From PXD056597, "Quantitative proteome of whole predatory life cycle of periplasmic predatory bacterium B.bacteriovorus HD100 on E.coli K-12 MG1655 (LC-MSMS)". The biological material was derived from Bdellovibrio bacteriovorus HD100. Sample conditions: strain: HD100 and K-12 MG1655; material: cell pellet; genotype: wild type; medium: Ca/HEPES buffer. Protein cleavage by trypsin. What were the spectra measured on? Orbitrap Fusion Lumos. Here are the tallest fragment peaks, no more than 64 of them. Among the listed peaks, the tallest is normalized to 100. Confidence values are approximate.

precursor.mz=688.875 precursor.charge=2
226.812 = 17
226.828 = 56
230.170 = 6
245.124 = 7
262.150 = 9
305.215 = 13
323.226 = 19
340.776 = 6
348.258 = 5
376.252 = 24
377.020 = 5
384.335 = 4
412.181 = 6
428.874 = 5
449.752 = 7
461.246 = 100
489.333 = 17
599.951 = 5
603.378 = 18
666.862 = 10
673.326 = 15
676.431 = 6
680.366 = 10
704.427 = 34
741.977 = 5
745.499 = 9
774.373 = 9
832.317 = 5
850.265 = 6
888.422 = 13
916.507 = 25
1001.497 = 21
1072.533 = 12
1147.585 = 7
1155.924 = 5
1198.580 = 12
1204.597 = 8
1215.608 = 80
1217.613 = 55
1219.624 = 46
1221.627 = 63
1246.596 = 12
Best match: [TMTpro]-ALNTPDAQSR
P(correct): 0.99
Formula: C51[13C]7H98N16[15N]2O20; Calculated monoisotopic mass: 1375.7380 Da; Explained intensity: 42%; Bond coverage: 6 of 9; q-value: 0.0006; Protein: Divalent cation tolerance protein (cutA, Q6MP83); Protein positions: 58-67; Taxon: Bdellovibrio bacteriovorus; Observed mass: 1375.735 Da; Stretches of unproven order: P5-D6, A7-Q8, S9-R10
Fragment assignments:
- y2-NH3+, 245.124
- y2+, 262.150
- cleaved tag, 305.215
- a1+, 348.258
- b1+, 376.252
- internal PDAQ, 412.181
- y4+, 461.246
- b2+, 489.333
- b3+, 603.378
- y6+, 673.326
- a4+, 676.431
- precursor-NH3++, 680.366
- b4+, 704.427
- y7+, 774.373
- y8+, 888.422
- b6+, 916.507
- y9+, 1001.497